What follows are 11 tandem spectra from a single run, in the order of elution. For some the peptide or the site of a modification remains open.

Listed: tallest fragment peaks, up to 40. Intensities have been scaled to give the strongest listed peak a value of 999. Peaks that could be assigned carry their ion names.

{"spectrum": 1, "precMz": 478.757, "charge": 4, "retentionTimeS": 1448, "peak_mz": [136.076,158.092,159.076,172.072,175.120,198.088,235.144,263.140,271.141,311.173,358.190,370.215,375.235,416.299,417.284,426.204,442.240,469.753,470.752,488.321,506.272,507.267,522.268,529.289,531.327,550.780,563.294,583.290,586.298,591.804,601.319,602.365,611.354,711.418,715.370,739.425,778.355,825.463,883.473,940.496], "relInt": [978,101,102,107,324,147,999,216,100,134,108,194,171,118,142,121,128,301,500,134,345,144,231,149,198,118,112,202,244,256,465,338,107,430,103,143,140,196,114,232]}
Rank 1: no reliable match

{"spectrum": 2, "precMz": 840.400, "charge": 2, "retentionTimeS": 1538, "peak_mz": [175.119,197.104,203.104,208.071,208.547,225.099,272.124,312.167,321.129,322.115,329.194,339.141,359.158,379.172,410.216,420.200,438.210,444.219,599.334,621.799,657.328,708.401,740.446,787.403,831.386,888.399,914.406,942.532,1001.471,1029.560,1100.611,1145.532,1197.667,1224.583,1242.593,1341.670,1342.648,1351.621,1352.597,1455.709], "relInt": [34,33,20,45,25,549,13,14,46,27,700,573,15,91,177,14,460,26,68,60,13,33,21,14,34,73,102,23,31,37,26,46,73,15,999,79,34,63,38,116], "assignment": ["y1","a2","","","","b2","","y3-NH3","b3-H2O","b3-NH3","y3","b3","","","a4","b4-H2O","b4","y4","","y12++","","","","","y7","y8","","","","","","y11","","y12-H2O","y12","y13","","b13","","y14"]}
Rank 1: SHNVPGSIGM[Carbamidomethyl]AQDPGR
Posterior probability: 0.70

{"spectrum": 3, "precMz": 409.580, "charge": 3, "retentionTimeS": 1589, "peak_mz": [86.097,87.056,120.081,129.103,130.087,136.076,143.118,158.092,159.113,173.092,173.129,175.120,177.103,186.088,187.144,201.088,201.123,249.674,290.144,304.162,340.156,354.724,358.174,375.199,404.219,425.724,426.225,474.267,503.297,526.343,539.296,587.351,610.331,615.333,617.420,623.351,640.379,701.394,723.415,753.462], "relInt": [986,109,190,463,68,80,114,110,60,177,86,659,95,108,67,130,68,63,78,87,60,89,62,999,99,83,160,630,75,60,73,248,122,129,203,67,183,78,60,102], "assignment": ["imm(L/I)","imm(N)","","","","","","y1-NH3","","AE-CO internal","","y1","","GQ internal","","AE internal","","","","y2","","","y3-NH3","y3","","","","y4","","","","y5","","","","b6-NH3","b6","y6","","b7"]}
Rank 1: VKGQLNLVAER
Posterior probability: 0.98
PTMs: none
Calculated mass: 1225.7143 Da
Backbone bonds with an ion: 6 of 10
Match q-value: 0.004
Residues the ladder does not order: V1-L5

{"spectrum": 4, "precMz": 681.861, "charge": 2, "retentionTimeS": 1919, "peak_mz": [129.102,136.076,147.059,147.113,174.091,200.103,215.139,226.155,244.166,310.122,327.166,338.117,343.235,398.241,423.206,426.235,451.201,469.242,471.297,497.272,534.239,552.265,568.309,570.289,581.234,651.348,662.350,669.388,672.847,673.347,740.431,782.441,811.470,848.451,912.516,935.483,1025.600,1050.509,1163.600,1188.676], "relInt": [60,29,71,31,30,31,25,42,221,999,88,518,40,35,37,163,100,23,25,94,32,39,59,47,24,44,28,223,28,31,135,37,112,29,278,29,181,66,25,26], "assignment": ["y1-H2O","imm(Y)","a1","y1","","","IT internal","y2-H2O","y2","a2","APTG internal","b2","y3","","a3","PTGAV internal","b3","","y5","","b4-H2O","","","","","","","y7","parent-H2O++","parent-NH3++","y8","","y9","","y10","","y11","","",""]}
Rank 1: [Carbamyl]-MYITAAPTGAVPK
Posterior probability: 0.85
PTMs: carbamylation on the N-terminus
Calculated mass: 1361.7013 Da
Backbone bonds with an ion: 9 of 12
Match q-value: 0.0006
Residues the ladder does not order: M1-Y2, P7-T8, G9-A10

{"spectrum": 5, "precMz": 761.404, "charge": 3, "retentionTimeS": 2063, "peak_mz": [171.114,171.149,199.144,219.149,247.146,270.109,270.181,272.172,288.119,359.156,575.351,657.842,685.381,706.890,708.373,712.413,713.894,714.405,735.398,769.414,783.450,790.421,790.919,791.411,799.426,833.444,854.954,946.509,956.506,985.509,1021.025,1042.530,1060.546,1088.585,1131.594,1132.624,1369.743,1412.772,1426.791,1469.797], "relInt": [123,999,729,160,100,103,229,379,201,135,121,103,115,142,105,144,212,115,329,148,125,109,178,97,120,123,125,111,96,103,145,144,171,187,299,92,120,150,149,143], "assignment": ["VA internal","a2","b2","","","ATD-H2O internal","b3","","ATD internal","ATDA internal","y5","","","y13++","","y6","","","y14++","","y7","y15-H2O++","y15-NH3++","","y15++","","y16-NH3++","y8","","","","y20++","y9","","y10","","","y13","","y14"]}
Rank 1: VVATDAQQGPALANYAHSK[Carbamyl]GIK
Posterior probability: 0.85
PTMs: carbamylation on K19
Calculated mass: 2281.1815 Da
Backbone bonds with an ion: 11 of 21
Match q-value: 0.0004
Residues the ladder does not order: T4-Q7, P10-L12, S18-K22

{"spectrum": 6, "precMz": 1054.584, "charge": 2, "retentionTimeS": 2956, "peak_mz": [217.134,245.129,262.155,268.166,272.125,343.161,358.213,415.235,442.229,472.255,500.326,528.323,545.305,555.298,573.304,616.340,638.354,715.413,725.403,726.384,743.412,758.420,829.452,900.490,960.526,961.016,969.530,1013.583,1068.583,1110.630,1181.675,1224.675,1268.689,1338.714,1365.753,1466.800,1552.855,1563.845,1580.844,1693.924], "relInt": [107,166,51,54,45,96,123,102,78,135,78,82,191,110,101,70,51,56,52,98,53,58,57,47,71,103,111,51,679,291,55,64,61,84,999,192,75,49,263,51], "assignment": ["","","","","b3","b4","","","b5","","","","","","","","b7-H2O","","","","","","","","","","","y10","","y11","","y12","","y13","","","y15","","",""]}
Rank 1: DGVAVITLNNPPVNGLGLSTR isolated at M+1
Posterior probability: 0.85
PTMs: none
Calculated mass: 2106.1433 Da
Backbone bonds with an ion: 8 of 20
Residues the ladder does not order: D1-V3, T7-L8, P12-R21

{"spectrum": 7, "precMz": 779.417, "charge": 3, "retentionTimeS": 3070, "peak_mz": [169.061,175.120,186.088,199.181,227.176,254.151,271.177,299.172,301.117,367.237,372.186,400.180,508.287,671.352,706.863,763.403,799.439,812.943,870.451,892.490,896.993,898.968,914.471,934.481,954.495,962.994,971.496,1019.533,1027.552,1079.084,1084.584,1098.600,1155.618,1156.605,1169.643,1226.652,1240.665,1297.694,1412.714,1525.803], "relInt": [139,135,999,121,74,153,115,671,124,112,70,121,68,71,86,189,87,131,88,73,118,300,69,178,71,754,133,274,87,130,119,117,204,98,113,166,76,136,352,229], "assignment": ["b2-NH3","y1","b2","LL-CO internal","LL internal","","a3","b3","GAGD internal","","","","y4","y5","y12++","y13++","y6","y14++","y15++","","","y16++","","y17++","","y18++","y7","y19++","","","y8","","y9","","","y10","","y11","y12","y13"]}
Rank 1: ANLLGAGDVLDAAALD[Carbamidomethyl]KYSFVR
Posterior probability: 0.70

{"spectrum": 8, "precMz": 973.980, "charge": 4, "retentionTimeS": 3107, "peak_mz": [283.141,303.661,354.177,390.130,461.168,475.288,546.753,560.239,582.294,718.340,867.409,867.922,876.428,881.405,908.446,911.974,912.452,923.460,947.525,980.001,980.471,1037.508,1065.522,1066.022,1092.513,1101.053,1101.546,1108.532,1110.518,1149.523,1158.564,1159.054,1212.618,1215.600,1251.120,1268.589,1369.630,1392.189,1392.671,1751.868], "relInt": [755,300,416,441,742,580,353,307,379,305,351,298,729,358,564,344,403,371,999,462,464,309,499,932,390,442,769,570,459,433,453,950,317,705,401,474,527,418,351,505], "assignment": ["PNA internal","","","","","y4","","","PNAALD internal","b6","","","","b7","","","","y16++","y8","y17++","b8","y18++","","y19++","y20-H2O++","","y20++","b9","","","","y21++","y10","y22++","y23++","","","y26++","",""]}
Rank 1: VIEFNDYVQPNAALDAGDLDAN[Deamidated]GFQHQPFLDSQIK isolated at M+2
Posterior probability: 0.70
Also possible: VIEFNDYVQPNAALDAGDLDANGFQHQPFLDSQIK isolated at M+3 (0.05); VIEFNDYVQPNAALDAGDLDANGFQ[Deamidated]HQPFLDSQIK isolated at M+2 (0.05)
A deamidated peptide is hard to tell from a heavier isotope of the unmodified one.

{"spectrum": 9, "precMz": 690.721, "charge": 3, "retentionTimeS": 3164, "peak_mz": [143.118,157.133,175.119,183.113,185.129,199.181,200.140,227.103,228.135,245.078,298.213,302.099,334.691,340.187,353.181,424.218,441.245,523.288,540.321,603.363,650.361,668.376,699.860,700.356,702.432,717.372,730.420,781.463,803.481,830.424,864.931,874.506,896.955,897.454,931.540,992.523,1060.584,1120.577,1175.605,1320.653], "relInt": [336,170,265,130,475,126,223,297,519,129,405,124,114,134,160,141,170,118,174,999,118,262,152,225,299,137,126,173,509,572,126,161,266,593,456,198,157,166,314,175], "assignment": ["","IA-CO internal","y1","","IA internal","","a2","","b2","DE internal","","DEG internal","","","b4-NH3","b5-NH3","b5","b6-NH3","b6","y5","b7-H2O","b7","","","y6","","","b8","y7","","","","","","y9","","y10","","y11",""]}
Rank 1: QVAAAVQLLDEGATVPFIAR isolated at M+1
Posterior probability: 0.99
PTMs: none
Calculated mass: 2068.1317 Da
Backbone bonds with an ion: 12 of 19
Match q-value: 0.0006
Residues the ladder does not order: Q1-V2, G12-A13, P16-A19

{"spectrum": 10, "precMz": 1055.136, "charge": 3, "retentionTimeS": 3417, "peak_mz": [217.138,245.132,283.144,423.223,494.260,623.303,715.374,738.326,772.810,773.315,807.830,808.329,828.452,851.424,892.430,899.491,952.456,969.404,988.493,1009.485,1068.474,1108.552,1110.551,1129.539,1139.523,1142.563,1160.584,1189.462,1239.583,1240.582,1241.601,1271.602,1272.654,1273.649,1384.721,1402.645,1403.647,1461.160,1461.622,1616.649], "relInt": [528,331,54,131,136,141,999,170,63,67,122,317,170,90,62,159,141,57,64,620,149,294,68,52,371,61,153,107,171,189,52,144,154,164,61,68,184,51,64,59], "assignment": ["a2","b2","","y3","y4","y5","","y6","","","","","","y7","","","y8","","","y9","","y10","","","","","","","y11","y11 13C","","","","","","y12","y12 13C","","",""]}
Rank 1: MIVDGEC[Carbamidomethyl]DH[Oxidation]LPEQAFYMVGTIDEAFEK isolated at M+3
Posterior probability: 0.50
Also possible: MIVDGEC[Carbamidomethyl]DHLP[Oxidation]EQAFYMVGTIDEAFEK isolated at M+3 (0.35)
Localization is not certain.

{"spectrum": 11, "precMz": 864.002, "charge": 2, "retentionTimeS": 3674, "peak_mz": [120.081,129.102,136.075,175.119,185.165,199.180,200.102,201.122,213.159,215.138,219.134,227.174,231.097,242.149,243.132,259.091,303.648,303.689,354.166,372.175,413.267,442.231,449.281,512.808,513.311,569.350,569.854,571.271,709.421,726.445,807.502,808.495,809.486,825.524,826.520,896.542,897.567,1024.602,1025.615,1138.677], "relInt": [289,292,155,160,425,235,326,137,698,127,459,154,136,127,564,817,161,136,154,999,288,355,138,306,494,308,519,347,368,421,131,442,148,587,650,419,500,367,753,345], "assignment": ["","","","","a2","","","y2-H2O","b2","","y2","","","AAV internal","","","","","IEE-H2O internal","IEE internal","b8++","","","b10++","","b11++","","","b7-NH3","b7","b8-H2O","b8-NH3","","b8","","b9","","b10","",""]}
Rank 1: VLVTK[Carbamyl]AAVAQIEELLS
Posterior probability: 0.40

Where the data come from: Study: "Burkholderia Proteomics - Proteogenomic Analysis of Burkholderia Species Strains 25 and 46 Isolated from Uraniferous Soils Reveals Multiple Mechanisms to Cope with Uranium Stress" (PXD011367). Sample organism: Burkholderia sp. H5.7(2011). Experimental condition: strain: SRS-46; genome: SAMN08567954; material: cells; treatment: untreated (no uranium); dose: 0 µM uranium; time: 1 day; medium: 4 M medium with 0.04% yeast extract. Protein digestion was performed with trypsin. The experiment used Q Exactive as its mass spectrometer.